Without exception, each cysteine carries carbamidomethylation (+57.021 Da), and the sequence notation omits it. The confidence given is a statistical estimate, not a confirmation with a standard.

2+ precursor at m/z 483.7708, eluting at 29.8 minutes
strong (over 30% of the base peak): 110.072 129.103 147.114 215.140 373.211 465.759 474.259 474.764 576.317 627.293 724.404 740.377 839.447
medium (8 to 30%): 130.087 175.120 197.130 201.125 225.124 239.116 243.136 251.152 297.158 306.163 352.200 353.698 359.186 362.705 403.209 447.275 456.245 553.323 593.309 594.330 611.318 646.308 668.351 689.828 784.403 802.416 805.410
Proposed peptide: ELLHTPEK
Reliability: 0.99
Alternatives: none close
Mods: none | Molecular formula: C43H71N11O14 | Calculated mass: 965.5182 Da | Precursor error: +9.1 ppm | Intensity explained: 65% | Stretches of unproven order: E1-L2, P6-E7
Peak labels: 110.072 -> imm. H | 129.103 -> y1-H2O | 130.087 -> y1-NH3 | 147.114 -> y1 | 215.140 -> a2 | 225.124 -> b2-H2O | 239.116 -> internal HT | 243.136 -> b2 | 251.152 -> internal LH | 297.158 -> y5-H2O²⁺ | 306.163 -> y5²⁺ | 352.200 -> internal LHT | 353.698 -> y6-H2O²⁺ | 362.705 -> y6²⁺ | 373.211 -> y3 | 456.245 -> y4-H2O | 474.259 -> y4 | 474.764 -> p-H2O²⁺ | 576.317 -> b5-H2O | 593.309 -> y5-H2O | 594.330 -> b5 | 611.318 -> y5 | 724.404 -> y6 | 802.416 -> b7-H2O

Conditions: The specimen is from Homo sapiens. For these spectra the fragmentation method was HCD.